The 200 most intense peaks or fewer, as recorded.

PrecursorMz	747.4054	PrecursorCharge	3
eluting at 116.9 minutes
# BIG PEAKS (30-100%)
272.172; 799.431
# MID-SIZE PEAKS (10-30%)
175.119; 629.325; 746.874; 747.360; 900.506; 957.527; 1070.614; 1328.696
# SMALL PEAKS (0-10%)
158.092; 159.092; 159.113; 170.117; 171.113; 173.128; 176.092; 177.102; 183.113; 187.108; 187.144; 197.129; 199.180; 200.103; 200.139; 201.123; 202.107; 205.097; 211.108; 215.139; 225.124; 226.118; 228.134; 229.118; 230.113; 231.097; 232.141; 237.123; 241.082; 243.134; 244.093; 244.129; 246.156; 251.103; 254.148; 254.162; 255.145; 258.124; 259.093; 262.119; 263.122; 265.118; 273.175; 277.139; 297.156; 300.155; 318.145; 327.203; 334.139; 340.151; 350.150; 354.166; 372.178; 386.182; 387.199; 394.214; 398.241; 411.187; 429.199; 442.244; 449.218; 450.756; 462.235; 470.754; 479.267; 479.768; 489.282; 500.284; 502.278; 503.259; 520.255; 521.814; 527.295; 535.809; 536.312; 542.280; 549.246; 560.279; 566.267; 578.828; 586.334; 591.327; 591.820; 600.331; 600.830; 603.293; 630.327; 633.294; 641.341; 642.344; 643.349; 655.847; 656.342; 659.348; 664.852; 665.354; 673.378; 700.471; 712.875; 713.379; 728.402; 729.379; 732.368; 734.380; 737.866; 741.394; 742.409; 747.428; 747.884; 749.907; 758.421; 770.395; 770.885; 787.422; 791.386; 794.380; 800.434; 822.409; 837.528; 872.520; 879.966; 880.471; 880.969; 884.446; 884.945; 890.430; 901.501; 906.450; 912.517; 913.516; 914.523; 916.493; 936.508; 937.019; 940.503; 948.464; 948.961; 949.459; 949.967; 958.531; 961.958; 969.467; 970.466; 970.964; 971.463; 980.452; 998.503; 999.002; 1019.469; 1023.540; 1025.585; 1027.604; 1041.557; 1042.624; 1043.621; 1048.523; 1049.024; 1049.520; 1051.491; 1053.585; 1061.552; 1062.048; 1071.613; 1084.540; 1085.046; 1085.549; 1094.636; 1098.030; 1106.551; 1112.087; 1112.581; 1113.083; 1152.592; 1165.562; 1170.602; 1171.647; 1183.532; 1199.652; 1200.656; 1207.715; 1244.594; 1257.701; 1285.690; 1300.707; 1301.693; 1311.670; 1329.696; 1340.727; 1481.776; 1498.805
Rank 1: RPFTK(carb)NLGLEELGIELDPR, leaning; or (carb)-RPFTKNLGLEELGIELDPR, doubtful
Too few site-determining ions to place the modification firmly.
Taxon: Homo sapiens | Measured neutral mass: 2239.194 Da
Assigned peaks (best match): y2 at 272.172, y7 at 799.431, b8 at 957.527, b11 at 1328.696, b9 at 1070.614, y1 at 175.119, y5 at 629.325, b7 at 900.506, y8 at 912.517, b8++ at 479.267, b6 at 787.422, b10++ at 600.331, b10 at 1199.652, y9 at 1041.557, internal EE at 259.093, b9++ at 535.809, y6 at 742.409, b8 isotope at 958.531, y7 isotope at 800.434, y10 at 1170.602, a9 at 1042.624, internal LE at 243.134, y2 isotope at 273.175, b8-NH3++ at 470.754, b8-NH3 at 940.503, internal LE-CO at 215.139, b11++ at 664.852, b11 isotope at 1329.696, internal LG at 171.113, y2-NH3 at 255.145, internal LD-CO at 201.123, b13 at 1498.805, b2 at 254.162, b7++ at 450.756, internal NL at 228.134, internal GLE at 300.155, internal EE-H2O at 241.082, b6-NH3 at 770.395, b10-NH3++ at 591.820, b5 at 673.378, b9-NH3 at 1053.585, b9 isotope at 1071.613, y4 at 500.284, y8 isotope at 913.516, internal LEE at 372.178, internal GLEE at 429.199, b11-NH3 at 1311.670, internal LEE-H2O at 354.166, b11++ isotope at 665.354, a11 at 1300.707, b12-NH3++ at 712.875, b10++ isotope at 600.830, y1-NH3 at 158.092, b6++ at 394.214, internal EE-CO at 231.097, b7 isotope at 901.501, b9++ isotope at 536.312, y8 2nd isotope at 914.523, b13++ at 749.907, b4 at 502.278, internal LD at 229.118, internal LE-H2O at 225.124, y3 at 387.199, b10 isotope at 1200.656, internal NL-CO at 200.139, b8++ isotope at 479.768, a9 isotope at 1043.621, internal NLGL at 398.241, b9-NH3++ at 527.295, b11-H2O++ at 655.847, y5 isotope at 630.327, b10-H2O++ at 591.327, b13-NH3 at 1481.776, b7-NH3++ at 442.244, b12-NH3++ isotope at 713.379, y10-H2O at 1152.592, y9-H2O at 1023.540

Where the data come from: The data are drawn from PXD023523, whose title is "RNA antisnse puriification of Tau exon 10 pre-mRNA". Sample origin: Homo sapiens. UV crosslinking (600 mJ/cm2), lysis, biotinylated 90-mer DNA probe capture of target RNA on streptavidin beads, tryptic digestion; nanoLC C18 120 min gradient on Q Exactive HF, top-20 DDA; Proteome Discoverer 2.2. Proteolysis: trypsin. Acquisition: HCD on Q Exactive HF.